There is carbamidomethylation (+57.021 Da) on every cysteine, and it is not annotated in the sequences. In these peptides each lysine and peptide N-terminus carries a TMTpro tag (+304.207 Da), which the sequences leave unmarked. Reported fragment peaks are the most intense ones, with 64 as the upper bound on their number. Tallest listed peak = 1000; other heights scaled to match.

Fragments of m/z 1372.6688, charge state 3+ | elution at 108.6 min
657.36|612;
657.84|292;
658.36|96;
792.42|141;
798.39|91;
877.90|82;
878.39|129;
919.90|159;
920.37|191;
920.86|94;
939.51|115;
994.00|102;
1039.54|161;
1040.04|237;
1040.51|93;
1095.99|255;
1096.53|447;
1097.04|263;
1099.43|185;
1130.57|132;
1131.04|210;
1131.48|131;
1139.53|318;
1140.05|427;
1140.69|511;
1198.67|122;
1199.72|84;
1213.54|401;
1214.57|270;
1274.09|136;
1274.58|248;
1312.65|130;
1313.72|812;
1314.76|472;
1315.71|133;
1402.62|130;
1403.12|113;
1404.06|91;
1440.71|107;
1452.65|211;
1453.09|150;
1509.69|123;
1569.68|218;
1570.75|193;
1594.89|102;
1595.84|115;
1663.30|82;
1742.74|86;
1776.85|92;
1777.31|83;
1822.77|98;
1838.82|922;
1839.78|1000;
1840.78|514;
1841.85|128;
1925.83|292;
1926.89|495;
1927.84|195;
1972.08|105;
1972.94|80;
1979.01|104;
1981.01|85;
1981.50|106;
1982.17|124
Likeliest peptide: KFWQDPALCCYLSPGDEQVNCFNINYLR - 0.99
Elemental formula: C172[13C]14H277N43[15N]4O52S3; Calculated mass: 4114.9989 Da; Precursor mass error: -3.5 ppm; Share of listed intensity explained: 59%; Protein match: Extracellular matrix protein 1 (ECM1, A0A5K1UPK1); Location: 505-532; Measured neutral mass: 4114.985 Da
Labelled peaks: 657.36 -> b5^2+, 792.42 -> y6, 798.39 -> b8^2+, 877.90 -> b9^2+, 920.37 -> y15^2+, 939.51 -> y7, 1039.54 -> b11^2+, 1096.53 -> b12^2+, 1099.43 -> y8, 1140.05 -> b13^2+, 1198.67 -> b4, 1199.72 -> b4 isotope, 1213.54 -> y9, 1214.57 -> y9 isotope, 1274.58 -> b16^2+, 1312.65 -> y10, 1313.72 -> b5, 1314.76 -> b5 isotope, 1403.12 -> b18^2+, 1440.71 -> y11, 1452.65 -> b19^2+, 1509.69 -> b20^2+, 1569.68 -> y12, 1570.75 -> y12 isotope, 1594.89 -> b8, 1595.84 -> b8 isotope, 1776.85 -> b24^2+, 1838.82 -> y15, 1839.78 -> y15 isotope, 1925.83 -> y16

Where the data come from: Species: Macaca mulatta. Digestion enzyme: trypsin. These spectra were measured on Orbitrap Fusion. Low-resolution MS/MS; allow 0.5 m/z on fragment masses.